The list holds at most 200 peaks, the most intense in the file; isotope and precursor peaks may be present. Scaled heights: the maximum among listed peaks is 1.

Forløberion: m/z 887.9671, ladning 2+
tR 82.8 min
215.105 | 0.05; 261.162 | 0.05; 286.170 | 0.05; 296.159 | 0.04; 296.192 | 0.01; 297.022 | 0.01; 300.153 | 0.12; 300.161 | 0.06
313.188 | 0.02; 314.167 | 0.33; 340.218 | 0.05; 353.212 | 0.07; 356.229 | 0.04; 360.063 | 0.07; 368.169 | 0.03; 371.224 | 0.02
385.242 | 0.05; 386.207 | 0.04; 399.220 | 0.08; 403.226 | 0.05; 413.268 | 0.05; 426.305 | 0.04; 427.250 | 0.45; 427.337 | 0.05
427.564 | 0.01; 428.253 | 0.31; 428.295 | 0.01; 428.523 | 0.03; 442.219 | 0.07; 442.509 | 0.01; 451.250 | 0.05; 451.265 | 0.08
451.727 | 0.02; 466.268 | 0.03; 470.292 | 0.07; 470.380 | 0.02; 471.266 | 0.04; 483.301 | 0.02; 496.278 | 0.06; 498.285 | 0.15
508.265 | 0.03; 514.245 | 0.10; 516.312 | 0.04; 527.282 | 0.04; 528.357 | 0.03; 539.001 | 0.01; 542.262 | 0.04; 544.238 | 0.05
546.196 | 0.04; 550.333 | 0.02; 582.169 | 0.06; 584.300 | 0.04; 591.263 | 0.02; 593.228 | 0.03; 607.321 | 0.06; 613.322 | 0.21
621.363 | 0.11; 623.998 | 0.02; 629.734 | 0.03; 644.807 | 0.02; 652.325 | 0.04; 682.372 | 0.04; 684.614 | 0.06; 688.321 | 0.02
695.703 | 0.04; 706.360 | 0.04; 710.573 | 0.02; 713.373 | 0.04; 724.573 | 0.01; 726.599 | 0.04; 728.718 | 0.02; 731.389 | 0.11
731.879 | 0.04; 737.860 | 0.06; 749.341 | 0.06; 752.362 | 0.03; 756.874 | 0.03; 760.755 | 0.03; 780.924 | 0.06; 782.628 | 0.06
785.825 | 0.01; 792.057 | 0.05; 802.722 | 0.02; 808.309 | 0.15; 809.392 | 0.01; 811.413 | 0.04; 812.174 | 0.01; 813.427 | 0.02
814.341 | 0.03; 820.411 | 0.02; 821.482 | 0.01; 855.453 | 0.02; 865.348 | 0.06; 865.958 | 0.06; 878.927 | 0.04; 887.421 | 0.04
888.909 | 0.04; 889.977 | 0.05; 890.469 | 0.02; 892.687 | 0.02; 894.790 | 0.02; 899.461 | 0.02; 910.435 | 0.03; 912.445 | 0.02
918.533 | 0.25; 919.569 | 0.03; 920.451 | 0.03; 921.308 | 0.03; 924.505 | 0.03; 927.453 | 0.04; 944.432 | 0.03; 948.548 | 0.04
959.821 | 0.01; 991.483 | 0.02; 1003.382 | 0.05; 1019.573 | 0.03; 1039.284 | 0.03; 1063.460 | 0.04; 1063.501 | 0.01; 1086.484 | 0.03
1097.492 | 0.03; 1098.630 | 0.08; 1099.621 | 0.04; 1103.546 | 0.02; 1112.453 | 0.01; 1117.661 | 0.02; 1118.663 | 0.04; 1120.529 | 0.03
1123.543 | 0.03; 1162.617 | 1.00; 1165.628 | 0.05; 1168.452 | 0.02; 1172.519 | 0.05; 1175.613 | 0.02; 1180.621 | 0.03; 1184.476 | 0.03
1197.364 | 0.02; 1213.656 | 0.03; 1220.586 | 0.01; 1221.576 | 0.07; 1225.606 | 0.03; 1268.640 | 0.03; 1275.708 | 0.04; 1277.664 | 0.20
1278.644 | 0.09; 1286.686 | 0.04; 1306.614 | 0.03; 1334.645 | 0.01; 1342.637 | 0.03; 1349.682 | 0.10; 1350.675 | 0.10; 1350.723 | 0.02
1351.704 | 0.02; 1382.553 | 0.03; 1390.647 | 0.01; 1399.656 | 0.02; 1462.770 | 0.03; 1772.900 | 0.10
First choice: DVVLADPM[Oxidation]PSLAVYLR (prob. 0.99)
Modifications: oxidation on M8; Theoretical neutral mass: 1773.9335 Da; Precursor mass error: -7.8 ppm; Backbone bonds with an ion: 10 of 15; Source protein: Dehydrogenase/reductase SDR family member 7B (DHRS7B, Q3T0R4); Organism: Bos taurus
Ion assignments: 215.105 [b(2)]; 286.170 [a(3)]; 296.159 [b(3)-H2O]; 300.153 [int LAD]; 314.167 [b(3)]; 371.224 [int SLAV]; 399.220 [int VLAD]; 427.250 [b(4)]; 451.265 [y(3)]; 470.292 [a(5)]; 498.285 [b(5)]; 542.262 [int PM[Oxidation]PSL]; 550.333 [y(4)]; 613.322 [b(6)]; 621.363 [y(5)]; 731.389 [y(13)^2]; 780.924 [y(14)^2]; 821.482 [y(7)]; 918.533 [y(8)]; 1098.630 [y(10)-CH4SO]; 1162.617 [y(10)]; 1213.656 [y(11)-CH4SO]; 1225.606 [b(12)]; 1277.664 [y(11)]

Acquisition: The biological material was derived from Bos taurus. Sample details: material: pool of 4 embryos; time: 4-6 cell stage. Digested with trypsin. Instrument for these spectra: timsTOF.